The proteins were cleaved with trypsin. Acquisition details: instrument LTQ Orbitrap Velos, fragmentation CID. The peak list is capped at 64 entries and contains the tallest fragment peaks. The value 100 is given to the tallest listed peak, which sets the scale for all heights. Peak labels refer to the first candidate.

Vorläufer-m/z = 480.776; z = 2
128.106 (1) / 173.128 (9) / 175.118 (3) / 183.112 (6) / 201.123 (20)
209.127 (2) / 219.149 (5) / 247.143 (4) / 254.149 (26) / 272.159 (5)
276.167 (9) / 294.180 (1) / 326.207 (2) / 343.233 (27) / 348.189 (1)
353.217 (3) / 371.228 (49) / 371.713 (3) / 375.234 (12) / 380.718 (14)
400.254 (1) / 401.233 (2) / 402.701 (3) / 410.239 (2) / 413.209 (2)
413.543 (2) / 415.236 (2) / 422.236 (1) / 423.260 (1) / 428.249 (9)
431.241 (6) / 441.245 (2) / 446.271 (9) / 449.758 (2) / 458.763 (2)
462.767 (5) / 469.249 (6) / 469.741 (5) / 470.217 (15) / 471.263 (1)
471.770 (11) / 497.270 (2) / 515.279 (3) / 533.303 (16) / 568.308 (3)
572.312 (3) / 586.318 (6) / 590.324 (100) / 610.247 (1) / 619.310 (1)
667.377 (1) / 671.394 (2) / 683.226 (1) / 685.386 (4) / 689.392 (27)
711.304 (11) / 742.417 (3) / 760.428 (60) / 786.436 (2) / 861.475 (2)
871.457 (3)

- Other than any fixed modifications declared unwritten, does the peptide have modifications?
  None.

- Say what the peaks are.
  173.128 a2; 175.118 y1; 183.112 b2-H2O; 201.123 b2; 254.149 b3-H2O; 272.159 b3; 276.167 y2; 343.233 a4; 353.217 b4-H2O; 371.228 b4; 371.713 y8-H2O²⁺; 375.234 y3; 380.718 y8²⁺; 400.254 a5; 410.239 b5-H2O; 422.236 y9-H2O²⁺; 428.249 b5; 431.241 y9²⁺; 446.271 y4; 471.770 precursor-H2O²⁺; 497.270 b6-H2O; 515.279 b6; 533.303 y5; 568.308 b7-H2O; 572.312 y6-H2O; 586.318 b7; 590.324 y6; 667.377 b8-H2O; 685.386 b8; 689.392 y7; 742.417 y8-H2O; 760.428 y8; 786.436 b9; 861.475 y9

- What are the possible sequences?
    VTAVGSAVTR, probability 99%

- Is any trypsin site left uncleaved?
  Zero.